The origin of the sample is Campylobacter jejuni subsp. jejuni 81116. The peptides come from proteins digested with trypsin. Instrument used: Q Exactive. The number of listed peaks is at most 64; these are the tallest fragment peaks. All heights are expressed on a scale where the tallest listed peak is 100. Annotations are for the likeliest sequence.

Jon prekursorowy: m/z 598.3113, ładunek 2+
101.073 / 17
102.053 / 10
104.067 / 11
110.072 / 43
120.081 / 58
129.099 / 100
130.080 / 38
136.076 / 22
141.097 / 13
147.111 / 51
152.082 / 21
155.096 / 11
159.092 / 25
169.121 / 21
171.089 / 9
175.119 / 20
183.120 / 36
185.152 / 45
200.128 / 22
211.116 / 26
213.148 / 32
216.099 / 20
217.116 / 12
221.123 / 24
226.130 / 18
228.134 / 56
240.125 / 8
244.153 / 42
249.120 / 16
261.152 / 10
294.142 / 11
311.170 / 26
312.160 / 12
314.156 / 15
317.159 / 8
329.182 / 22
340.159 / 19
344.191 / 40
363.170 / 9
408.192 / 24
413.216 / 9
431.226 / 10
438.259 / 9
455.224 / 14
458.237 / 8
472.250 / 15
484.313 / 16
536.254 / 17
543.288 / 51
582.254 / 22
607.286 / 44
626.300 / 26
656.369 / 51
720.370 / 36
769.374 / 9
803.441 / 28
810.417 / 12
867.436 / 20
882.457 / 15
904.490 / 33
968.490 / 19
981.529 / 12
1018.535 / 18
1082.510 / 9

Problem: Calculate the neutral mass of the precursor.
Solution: 1194.608 Da, calculated as (m/z − 1.00728) × 2.

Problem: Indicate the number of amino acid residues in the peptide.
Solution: The peptide is 11 residues long.

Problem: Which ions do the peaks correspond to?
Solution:
* 120.081 = imm. F
* 147.111 = y1
* 228.134 = b2
* 294.142 = y2
* 311.170 = b3-H2O
* 312.160 = b3-NH3
* 329.182 = b3
* 344.191 = y4-CH4SO
* 408.192 = y4
* 458.237 = b4-H2O
* 472.250 = y5-CH4SO
* 536.254 = y5
* 543.288 = y6-CH4SO
* 607.286 = y6
* 656.369 = y7-CH4SO
* 720.370 = y7
* 803.441 = y8-CH4SO
* 867.436 = y8
* 904.490 = y9-CH4SO
* 968.490 = y9
* 1018.535 = y10-CH4SO
* 1082.510 = y10

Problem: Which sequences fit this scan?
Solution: INTFLAQGGM(+15.99)K (confidence 0.99)

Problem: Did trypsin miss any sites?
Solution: Missed sites: 0.

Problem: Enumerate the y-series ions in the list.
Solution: y1, y2, y4, y5, y6, y7, y8, y9 and y10.